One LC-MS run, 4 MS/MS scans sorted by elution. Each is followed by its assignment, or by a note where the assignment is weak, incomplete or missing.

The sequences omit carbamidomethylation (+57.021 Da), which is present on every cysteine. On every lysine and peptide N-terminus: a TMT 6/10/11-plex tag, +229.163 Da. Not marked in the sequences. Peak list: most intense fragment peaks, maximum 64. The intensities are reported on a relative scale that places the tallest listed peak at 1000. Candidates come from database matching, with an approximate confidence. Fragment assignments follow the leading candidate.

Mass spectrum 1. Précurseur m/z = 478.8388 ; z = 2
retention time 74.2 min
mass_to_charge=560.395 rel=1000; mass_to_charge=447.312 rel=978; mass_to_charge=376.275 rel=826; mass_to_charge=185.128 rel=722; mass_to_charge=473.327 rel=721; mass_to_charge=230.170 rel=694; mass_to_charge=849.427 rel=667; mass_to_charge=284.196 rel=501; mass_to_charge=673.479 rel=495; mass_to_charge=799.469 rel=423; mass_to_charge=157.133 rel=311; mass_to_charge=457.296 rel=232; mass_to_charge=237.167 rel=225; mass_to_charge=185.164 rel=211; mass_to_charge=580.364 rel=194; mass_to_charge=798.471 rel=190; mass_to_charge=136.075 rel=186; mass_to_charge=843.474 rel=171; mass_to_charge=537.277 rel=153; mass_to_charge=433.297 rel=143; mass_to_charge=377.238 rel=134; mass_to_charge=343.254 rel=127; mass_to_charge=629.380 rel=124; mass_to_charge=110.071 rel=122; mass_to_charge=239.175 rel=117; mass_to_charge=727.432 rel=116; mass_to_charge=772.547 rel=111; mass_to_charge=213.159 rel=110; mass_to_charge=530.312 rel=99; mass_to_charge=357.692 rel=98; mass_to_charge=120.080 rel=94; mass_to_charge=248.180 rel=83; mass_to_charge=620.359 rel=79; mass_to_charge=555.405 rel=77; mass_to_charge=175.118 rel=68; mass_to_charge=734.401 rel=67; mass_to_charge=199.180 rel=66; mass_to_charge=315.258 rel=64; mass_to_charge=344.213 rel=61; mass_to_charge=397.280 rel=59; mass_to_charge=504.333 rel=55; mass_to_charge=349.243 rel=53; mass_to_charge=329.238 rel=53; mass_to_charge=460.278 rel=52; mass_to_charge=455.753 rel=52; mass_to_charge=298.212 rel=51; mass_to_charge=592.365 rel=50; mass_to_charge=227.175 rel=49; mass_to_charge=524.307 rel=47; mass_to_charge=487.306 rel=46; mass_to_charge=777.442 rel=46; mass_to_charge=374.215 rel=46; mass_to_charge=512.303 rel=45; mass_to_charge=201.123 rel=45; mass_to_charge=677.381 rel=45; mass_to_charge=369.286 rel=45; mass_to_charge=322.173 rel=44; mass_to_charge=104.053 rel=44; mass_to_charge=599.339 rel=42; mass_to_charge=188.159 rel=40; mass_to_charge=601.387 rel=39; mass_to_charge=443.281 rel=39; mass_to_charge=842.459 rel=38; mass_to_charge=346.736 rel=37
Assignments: nothing assigned
Best match: unknown

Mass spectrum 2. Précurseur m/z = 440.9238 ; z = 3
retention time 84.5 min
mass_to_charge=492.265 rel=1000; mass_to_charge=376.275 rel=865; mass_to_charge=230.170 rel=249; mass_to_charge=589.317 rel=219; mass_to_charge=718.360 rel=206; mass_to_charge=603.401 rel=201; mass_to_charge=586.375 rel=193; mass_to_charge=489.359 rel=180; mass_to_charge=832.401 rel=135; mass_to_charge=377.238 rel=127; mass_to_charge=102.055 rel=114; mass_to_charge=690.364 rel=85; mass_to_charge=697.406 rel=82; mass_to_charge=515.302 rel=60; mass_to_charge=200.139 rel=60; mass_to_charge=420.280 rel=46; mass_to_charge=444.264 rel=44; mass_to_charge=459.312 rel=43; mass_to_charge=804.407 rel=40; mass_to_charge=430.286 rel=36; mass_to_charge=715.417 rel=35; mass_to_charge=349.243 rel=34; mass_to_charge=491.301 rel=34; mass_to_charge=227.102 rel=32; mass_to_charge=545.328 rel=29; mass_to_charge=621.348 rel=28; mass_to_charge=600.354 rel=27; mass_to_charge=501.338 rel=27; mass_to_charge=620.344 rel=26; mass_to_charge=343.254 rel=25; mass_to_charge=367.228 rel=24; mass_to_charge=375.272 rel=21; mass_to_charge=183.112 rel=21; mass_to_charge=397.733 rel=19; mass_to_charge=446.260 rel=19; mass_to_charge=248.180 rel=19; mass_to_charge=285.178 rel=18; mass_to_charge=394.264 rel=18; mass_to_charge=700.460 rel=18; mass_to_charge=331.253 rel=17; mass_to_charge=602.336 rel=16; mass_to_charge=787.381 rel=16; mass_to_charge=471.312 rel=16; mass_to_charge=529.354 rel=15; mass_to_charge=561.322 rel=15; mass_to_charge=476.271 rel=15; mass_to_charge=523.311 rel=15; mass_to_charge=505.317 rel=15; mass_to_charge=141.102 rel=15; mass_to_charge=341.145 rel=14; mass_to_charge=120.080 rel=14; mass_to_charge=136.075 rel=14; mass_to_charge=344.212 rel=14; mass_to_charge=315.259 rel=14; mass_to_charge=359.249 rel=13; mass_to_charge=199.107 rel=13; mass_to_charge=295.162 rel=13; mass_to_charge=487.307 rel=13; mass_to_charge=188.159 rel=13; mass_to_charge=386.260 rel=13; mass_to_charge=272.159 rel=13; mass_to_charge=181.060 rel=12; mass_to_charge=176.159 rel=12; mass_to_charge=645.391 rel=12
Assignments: 376.275 y1 +K | 489.359 y2 +I | 603.401 y3 +N | 377.238 b1 +F | 492.265 b2 +D | 589.317 b3 +P | 718.360 b4 +E | 832.401 b5 +N | 359.249 y1-NH3 | 586.375 y3-NH3 | 715.417 y4-NH3 | 349.243 a1 | 561.322 a3 | 690.364 a4 | 804.407 a5 | 199.107 int PE-CO | 227.102 int PE | 341.145 int PEN | 102.055 Imm-E | 120.080 Imm-F | 230.170 cleaved tag
Best match: FDPENIK
Probability correct: 0.90
Molecular formula: C55[13C]8H99N11[15N]2O17
Share of listed intensity explained: 79%

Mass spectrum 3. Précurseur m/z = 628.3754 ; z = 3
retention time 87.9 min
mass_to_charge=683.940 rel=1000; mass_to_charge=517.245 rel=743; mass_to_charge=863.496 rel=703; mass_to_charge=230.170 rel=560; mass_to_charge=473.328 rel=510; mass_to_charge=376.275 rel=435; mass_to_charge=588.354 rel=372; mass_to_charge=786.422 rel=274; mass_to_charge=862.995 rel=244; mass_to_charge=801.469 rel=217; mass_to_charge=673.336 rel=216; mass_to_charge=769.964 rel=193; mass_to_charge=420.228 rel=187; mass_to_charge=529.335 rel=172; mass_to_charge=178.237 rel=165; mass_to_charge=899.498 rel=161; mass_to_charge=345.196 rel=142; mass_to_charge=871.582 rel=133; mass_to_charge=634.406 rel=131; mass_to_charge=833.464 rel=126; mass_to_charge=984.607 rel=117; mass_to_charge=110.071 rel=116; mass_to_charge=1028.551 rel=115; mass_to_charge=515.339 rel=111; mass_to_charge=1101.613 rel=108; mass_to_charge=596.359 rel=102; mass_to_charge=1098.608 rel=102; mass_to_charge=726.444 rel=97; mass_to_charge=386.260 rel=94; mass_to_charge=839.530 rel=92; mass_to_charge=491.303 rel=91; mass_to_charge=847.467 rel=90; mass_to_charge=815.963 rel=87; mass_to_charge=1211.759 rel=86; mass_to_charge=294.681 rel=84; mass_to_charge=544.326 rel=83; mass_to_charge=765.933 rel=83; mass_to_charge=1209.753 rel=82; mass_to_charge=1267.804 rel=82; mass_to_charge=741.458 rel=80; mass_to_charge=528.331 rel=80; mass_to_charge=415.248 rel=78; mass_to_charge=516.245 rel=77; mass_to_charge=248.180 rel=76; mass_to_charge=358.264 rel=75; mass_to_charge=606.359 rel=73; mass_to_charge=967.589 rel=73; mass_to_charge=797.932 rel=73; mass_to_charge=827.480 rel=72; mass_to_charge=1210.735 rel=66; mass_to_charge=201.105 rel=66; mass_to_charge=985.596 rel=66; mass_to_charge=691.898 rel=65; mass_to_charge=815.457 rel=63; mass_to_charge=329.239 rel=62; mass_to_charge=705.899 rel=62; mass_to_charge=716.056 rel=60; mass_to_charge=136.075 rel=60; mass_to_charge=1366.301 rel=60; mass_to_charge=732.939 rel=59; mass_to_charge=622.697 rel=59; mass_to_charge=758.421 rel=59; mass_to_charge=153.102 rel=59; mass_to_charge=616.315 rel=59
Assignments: nothing assigned
Best match: none found

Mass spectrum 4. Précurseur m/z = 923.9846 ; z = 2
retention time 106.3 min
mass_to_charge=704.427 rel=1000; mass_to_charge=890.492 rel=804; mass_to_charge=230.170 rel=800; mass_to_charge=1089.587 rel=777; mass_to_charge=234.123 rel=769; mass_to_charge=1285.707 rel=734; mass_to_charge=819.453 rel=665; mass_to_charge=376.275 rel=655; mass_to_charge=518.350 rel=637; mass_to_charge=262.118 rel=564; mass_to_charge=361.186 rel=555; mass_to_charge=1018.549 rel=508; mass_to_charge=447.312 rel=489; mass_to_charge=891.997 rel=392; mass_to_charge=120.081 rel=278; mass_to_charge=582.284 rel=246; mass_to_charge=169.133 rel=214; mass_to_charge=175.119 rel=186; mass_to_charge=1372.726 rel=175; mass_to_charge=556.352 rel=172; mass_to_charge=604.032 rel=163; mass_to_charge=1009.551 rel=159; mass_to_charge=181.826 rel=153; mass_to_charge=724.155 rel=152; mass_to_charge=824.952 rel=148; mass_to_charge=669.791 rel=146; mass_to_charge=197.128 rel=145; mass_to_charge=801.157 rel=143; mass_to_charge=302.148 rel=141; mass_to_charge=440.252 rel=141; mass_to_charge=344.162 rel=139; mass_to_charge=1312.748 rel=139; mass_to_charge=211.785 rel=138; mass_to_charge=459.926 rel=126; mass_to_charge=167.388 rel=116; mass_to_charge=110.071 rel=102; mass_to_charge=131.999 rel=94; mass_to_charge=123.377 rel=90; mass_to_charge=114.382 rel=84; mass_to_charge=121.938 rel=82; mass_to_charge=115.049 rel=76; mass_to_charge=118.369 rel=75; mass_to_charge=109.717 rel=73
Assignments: nothing assigned
Best match: no reliable match

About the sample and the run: The sample comes from Felis catus. Sample details: material: kidney cortex. Cleaved with trypsin. The instrument in this experiment was Orbitrap Fusion Lumos.